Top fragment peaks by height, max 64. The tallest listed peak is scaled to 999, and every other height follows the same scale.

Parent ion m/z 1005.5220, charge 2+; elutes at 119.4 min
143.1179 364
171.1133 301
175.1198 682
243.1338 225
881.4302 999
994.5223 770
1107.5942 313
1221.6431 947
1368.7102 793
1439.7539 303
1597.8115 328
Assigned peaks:
- 175.1198: y1+ +R
- 881.4302: y7+
- 994.5223: y8+ +L
- 1107.5942: y9+ +L
- 1221.6431: y10+ +N
- 1368.7102: y11+ +F
- 1439.7539: y12+ +A
- 1597.8115: y14+ +GT
- 171.1133: b2+ +AV
- 143.1179: a2+
- 243.1338: internal LE
Likeliest peptide: AVLEGTAFNLLSC(+57.02)IQAFR - probable, 90%
Modified residues: carbamidomethylation on C13
Theoretical neutral mass: 2009.0404 Da
Error: -5.5 ppm
Order not fixed by the main ion series: A1-V2, L3-E4, G5-T6, S12-F17

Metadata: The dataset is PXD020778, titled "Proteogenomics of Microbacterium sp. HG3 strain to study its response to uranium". Origin (species): Microbacterium sp. Conditions of this sample: strain: HG3. Enzyme used for proteolysis: trypsin. The mass spectrometer was Q Exactive HF.